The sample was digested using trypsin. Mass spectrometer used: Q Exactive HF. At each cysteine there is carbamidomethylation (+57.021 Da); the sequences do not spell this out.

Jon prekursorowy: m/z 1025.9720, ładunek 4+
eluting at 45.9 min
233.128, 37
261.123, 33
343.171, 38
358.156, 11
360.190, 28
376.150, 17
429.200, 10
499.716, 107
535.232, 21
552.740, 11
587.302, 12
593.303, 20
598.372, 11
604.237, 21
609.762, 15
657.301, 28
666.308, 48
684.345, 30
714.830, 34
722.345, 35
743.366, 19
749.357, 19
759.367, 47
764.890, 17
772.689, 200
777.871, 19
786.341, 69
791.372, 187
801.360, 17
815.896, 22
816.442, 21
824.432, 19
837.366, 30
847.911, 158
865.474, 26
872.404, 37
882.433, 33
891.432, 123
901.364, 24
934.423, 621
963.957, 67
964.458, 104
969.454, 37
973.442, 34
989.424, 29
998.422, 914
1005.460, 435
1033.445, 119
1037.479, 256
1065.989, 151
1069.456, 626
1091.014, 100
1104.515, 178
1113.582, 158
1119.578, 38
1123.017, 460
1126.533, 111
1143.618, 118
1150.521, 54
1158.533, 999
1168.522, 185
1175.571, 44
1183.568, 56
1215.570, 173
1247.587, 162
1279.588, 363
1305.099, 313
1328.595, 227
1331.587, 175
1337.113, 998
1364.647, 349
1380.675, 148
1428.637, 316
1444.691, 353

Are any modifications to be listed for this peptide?
Yes, modified as follows: oxidation on M8 and oxidation on M33.

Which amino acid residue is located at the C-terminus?
Arginine, i.e. R.

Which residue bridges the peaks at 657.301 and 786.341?
A difference of 129.040 is observed; it matches glutamate (E), residue mass 129.043.

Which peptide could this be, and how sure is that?
1. RGEPPFSM(+15.99)DANLLHISYEGNALEDPYVAPDESM(+15.99)FTR - 0.99

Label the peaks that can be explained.
* 1158.533 = b21++
* 1337.113 = b24++
* 998.422 = y8
* 1069.456 = y9
* 934.423 = y8-CH4SO
* 1123.017 = b20++
* 1005.460 = y18-H2O++
* 1279.588 = b23++
* 1444.691 = b13
* 1364.647 = y12-CH4SO
* 1428.637 = y12
* 1037.479 = b18++
* 1328.595 = b24-NH3++
* 772.689 = b21+++
* 791.372 = b14++
* 1168.522 = y10
* 1331.587 = b12
* 847.911 = b15++
* 1065.989 = b19++
* 1380.675 = b13-CH4SO
* 891.432 = b16++
* 1033.445 = b9
* 499.716 = y8++
* 964.458 = b17-NH3++
* 786.341 = y6
* 963.957 = b17-H2O++
* 1150.521 = y10-H2O
* 666.308 = b12++
* 343.171 = b3
* 233.128 = int(PY-CO)
* 722.345 = y6-CH4SO
* 714.830 = y12++
* 261.123 = int(PY)
* 882.433 = b16-H2O++
* 684.345 = b6
* 837.366 = y7-CH4SO
* 360.190 = int(PYV)
* 657.301 = y5
* 901.364 = y7
* 535.232 = y9++
* 593.303 = y5-CH4SO
* 376.150 = int(DPY)
* 609.762 = b11++
* 552.740 = b10++
* 358.156 = int(LED)

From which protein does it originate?
argininosuccinate synthase (PPAR00522_LOCUS6991, A0A7S0YDN8, Polytomella parva), residues 213 to 248.

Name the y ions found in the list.
y5, y6, y7, y8, y9, y10 and y12.

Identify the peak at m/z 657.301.
The signal at m/z 657.301 corresponds to y5, namely the last 5 residues (SMFTR), charge 1+.

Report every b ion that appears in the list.
b3, b6, b9, b10, b11, b12, b13, b14, b15, b16, b18, b19, b20, b21, b23 and b24.